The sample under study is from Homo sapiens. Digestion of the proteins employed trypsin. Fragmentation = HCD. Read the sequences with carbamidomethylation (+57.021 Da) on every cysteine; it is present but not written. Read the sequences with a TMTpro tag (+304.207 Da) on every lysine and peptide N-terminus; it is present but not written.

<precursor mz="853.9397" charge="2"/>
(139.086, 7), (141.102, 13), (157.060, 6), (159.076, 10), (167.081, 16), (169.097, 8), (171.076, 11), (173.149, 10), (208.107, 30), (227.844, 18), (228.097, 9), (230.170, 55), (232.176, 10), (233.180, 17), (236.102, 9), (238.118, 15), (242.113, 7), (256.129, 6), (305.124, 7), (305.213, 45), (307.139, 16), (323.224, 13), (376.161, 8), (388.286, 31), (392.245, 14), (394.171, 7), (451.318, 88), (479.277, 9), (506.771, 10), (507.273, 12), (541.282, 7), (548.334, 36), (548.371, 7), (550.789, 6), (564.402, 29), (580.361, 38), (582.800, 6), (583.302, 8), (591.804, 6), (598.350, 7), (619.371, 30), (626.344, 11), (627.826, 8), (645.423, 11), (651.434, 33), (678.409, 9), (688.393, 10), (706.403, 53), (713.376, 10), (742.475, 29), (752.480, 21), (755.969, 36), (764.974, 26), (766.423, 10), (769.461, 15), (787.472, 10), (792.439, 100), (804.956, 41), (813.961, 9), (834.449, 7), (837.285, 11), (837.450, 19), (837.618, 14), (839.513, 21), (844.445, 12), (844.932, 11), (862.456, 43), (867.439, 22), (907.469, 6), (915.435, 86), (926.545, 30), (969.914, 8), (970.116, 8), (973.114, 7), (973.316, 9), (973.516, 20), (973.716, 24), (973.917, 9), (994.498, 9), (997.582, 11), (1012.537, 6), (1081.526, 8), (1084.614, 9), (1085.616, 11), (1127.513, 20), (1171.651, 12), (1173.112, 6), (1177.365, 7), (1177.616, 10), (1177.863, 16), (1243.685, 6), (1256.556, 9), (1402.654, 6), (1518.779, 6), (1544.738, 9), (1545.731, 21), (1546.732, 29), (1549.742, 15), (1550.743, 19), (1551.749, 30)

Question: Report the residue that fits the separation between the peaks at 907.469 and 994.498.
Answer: The spacing comes out at 87.029. That corresponds to serine (S), residue mass 87.032.

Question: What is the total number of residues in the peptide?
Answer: Residue count: 10.

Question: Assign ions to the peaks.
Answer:
305.213 whole tag
392.245 b1
451.318 y1
479.277 b2
580.361 y2
598.350 a3
626.344 b3
713.376 b4
792.439 y4
844.932 p-H2O++
907.469 y5
915.435 b6
994.498 y6
1081.526 y7
1127.513 b8
1256.556 b9

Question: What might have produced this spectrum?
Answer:
  SSFSSDPDEK, high, 99%

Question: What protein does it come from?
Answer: Proliferation marker protein Ki-67 (MKI67, P46013), residues 127 to 136.

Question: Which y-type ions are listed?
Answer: y1, y2, y4, y5, y6 and y7.

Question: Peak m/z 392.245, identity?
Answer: That peak, m/z 392.245, is b1: the first residue (S), charge 1+.